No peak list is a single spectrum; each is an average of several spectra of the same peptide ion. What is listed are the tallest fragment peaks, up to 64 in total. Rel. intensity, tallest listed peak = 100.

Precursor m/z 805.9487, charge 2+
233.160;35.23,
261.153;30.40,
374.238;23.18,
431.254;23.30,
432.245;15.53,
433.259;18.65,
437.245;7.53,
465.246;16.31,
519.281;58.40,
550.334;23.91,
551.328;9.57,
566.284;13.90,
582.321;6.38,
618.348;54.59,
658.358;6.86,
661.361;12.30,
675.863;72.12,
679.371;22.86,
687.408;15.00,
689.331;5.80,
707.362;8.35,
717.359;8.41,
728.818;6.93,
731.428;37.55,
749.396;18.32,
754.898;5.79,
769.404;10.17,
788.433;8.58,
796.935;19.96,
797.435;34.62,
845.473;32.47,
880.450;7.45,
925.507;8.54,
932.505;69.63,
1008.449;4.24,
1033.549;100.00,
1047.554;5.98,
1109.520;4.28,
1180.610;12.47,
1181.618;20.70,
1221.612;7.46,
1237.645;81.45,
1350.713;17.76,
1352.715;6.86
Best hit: IFLGFTSNLVSSGIR
Probability: 0.99
Theoretical neutral mass: 1609.8828 Da
Intensity explained: 79%
Order not fixed by the main ion series: S12-R15
Ion assignments: 432.245 y4 | 519.281 y5 | 618.348 y6 | 731.428 y7 | 845.473 y8 | 932.505 y9 | 1033.549 y10 | 1180.610 y11 | 1237.645 y12 | 1350.713 y13 | 675.863 y13^2+ | 749.396 y14^2+ | 261.153 b2 | 374.238 b3 | 431.254 b4 | 679.371 b6 | 880.450 b8 | 661.361 b6-18 | 233.160 a2 | 796.935 p-18^2+ | 797.435 p-17^2+ | 465.246 internal FLGF

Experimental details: Species sampled: Zea mays. These are CID spectra.